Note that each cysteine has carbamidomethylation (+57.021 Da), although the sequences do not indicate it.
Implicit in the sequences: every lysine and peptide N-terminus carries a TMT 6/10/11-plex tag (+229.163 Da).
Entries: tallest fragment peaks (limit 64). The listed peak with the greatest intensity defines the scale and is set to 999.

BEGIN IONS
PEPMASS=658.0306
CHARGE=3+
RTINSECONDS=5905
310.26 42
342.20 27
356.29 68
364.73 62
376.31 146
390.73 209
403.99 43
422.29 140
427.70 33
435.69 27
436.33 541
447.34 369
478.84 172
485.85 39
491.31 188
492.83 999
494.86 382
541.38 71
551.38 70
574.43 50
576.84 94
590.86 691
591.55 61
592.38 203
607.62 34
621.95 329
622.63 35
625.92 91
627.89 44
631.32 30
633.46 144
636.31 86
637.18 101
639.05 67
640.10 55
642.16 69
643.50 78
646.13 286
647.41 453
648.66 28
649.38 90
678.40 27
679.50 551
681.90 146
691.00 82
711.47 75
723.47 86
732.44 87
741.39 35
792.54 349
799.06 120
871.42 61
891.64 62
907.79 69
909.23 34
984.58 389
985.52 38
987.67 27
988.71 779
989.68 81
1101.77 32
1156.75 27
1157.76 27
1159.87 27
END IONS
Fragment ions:
492.83  b6^2+
988.71  y7
590.86  b8^2+
679.50  y4
436.33  b5^2+
647.41  b9^2+
984.58  b6
494.86  y7^2+
792.54  y5
592.38  y3
491.31  y2
376.31  y1
681.90  b10-H2O^2+
799.06  b12^2+
732.44  b11-H2O^2+
691.00  b10^2+ or y10-H2O^2+
989.68  y7 iso1
711.47  b4
541.38  b7^2+
551.38  y8^2+
356.29  b4^2+
891.64  y6
871.42  b5
485.85  y7-H2O^2+
985.52  b6 iso1
741.39  b11^2+
1101.77  y8
631.32  y9^2+
Peptide call: ALCHCLPVLSTDK [99%]
Chemical formula: C80[13C]8H148N20[15N]2O24S2
Explained intensity: 68%
Bond coverage: 9 of 12
From protein: COP9 signalosome complex subunit 6 (COPS6, Q7L5N1)
Observed mass: 1971.070 Da
Residues whose order the peaks leave open: A1-H4

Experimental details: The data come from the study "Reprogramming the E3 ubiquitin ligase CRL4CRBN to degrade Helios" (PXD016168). The sample material stems from Homo sapiens. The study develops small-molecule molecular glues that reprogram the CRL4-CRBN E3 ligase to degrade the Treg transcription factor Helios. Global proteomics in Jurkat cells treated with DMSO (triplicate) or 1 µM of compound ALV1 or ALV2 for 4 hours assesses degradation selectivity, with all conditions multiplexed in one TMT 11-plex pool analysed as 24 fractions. Sample conditions: run type: fraction series; strain: Jurkat; material: cells; health: T-cell acute lymphoblastic leukemia cell line; time: 4 hours; tmt channels: vehicle (DMSO) x3, ALV1 1 µM, ALV2 1 µM; fraction: 18. Digestion was done with trypsin. Instrument used: Orbitrap Fusion Lumos. Fragmentation used: CID. Expect fragment mass errors of up to 0.5 m/z.